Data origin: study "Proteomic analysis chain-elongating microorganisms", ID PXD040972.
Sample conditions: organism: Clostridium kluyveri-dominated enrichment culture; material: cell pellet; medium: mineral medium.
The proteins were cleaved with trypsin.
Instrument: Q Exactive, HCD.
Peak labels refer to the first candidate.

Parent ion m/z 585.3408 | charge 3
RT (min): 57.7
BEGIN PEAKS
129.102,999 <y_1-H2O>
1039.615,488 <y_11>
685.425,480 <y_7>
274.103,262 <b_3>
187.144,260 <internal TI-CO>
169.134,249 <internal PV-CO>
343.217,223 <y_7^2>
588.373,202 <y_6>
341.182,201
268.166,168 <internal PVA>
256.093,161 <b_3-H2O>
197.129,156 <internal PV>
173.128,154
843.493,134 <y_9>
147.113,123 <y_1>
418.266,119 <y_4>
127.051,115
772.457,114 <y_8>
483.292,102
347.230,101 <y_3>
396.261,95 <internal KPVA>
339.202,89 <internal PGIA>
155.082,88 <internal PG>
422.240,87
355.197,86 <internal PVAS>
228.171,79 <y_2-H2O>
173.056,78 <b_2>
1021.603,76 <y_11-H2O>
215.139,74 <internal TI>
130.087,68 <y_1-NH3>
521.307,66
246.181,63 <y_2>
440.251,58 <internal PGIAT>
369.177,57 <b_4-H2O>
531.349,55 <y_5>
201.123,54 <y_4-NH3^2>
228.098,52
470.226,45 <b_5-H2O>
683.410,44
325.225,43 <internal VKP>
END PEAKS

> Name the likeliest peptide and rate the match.
GDTITVKPVASPGIATVK
Probability: 99%

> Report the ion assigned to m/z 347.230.
At m/z 347.230: y_3, corresponding to the last 3 residues (TVK), charge 1+.

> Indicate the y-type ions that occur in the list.
y1, y2, y3, y4, y5, y6, y7, y8, y9 and y11.

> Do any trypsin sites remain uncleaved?
Missed sites: 0.

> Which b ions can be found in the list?
b2 and b3.